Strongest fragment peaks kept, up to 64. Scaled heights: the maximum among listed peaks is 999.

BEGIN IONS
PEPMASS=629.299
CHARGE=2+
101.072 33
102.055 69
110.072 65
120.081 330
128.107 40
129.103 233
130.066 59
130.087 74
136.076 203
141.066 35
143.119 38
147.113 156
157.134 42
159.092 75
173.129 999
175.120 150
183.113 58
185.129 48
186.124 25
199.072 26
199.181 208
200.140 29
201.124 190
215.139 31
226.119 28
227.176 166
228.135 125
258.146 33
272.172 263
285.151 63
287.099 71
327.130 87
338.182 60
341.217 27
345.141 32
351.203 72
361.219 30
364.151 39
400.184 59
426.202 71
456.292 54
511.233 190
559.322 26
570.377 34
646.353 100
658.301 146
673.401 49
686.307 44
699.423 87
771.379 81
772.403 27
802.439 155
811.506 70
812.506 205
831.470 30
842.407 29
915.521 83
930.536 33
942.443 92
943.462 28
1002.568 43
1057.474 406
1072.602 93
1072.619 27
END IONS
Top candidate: SIDGNLFC[+57.0215]GFK
Confidence: 99%
Molecular formula: C56H84N14O17S | Matched intensity: 50% | Source protein: Trypanothione synthetase, putative (30M24.395, Q586P2) | Taxon: Trypanosoma brucei | Precursor neutral mass: 1256.583 Da
Labelled peaks: {"imm. F": 120.081, "y1-H2O": 129.103, "y1-NH3": 130.087, "y1": 147.113, "a2": 173.129, "b2-H2O": 183.113, "internal NL-CO": 200.140, "b2": 201.124, "internal NL": 228.135, "internal DGN": 287.099, "y3": 351.203, "internal IDGN": 400.184, "y4": 511.233, "y5": 658.301, "y6": 771.379, "y8": 942.443, "y9": 1057.474}

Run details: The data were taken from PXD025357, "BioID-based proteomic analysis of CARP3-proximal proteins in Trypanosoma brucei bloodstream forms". Derived from Trypanosoma brucei. Sample details: material: cells; time: bloodstream form. Protein cleavage by trypsin. MS used: Q Exactive. The peak lists were processed by MaxQuant, which moves fragments of known charge to their 1+ m/z.